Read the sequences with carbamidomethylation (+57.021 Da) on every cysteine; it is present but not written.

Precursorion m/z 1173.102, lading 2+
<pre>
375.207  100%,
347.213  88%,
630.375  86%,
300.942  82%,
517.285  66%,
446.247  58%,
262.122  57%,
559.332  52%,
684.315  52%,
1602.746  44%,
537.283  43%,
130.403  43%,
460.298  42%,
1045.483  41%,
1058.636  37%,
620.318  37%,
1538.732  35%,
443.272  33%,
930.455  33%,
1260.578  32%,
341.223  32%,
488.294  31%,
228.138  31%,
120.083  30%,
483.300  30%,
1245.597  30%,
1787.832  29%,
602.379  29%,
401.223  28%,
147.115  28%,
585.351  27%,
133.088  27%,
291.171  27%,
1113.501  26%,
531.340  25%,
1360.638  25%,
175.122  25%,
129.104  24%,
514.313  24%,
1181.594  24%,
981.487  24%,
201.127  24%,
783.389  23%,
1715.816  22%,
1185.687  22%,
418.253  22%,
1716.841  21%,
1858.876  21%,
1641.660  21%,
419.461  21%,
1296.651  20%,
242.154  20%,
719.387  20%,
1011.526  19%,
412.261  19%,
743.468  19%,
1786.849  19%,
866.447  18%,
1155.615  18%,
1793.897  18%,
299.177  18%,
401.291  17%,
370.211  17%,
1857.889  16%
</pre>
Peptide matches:
1) FGGLIAALNQDSIDFVM(ox)SGM(ox)VK	near certain
PTMs: oxidation on M17 and oxidation on M20; Theoretical neutral mass: 2344.1443 Da; Backbone bonds with an ion: 14 of 21
Matched peaks: 120.083 -> F immonium, 129.104 -> y1-H2O, 147.115 -> y1, 228.138 -> int. GGL, 262.122 -> b3, 299.177 -> int. ALN, 341.223 -> int. GGLI, 347.213 -> a4, 370.211 -> int. AALN, 375.207 -> b4, 460.298 -> a5, 488.294 -> b5, 531.340 -> a6, 537.283 -> y5, 559.332 -> b6, 620.318 -> y6-CH4SO, 630.375 -> b7, 684.315 -> y6, 719.387 -> y7-CH4SO, 743.468 -> b8, 783.389 -> y7, 930.455 -> y8, 981.487 -> y9-CH4SO, 1045.483 -> y9, 1245.597 -> y11, 1360.638 -> y12, 1538.732 -> y14-CH4SO, 1602.746 -> y14, 1715.816 -> y15, 1786.849 -> y16, 1793.897 -> y17-CH4SO, 1857.889 -> y17

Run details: Sample conditions: material: bacterial cells; medium: meat simulation medium; time: exponential growth phase. Protease for the digest: trypsin. Mass spectrometer: Q Exactive HF-X. Fragmentation method: HCD.